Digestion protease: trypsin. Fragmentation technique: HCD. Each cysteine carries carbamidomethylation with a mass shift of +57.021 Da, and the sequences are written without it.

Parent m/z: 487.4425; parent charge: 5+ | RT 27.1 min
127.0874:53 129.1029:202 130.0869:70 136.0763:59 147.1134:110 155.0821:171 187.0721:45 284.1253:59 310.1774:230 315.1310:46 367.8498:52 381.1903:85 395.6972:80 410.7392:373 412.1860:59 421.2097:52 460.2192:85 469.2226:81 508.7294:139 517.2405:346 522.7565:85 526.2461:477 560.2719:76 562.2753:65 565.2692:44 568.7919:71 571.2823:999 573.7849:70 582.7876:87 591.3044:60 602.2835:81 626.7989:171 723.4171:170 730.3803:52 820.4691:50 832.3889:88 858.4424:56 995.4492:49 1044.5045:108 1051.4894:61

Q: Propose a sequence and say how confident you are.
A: EDKIHNAENIQPGEQKYEYK
Certainty: 0.99

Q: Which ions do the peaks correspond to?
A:
147.1134  y1
310.1774  y2
602.2835  y4
730.3803  y5
858.4424  y6
1044.5045  y8
522.7565  y8(2+)
571.2823  y9(2+)
381.1903  y9(3+)
469.2226  b8(2+)
1051.4894  b9
526.2461  b9(2+)
582.7876  b10(2+)
129.1029  y1-18
130.0869  y1-17
421.2097  y3-18
562.2753  y9-18(2+)
626.7989  y10-17(2+)
395.6972  b7-18(2+)
460.2192  b8-18(2+)
517.2405  b9-18(2+)
573.7849  b10-18(2+)
127.0874  int PG-28
155.0821  int PG
187.0721  int GE
284.1253  int PGE
315.1310  int NAE
412.1860  int QPGE
136.0763  imm(Y)

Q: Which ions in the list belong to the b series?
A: b8, b9 and b10.

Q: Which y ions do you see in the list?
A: y1, y2, y4, y5, y6, y8 and y9.

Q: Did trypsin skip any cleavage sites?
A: Cleavage was missed after K3 and K16, for a total of 2.

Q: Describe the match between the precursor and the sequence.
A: Computed m/z 487.4394, giving +6.3 ppm error.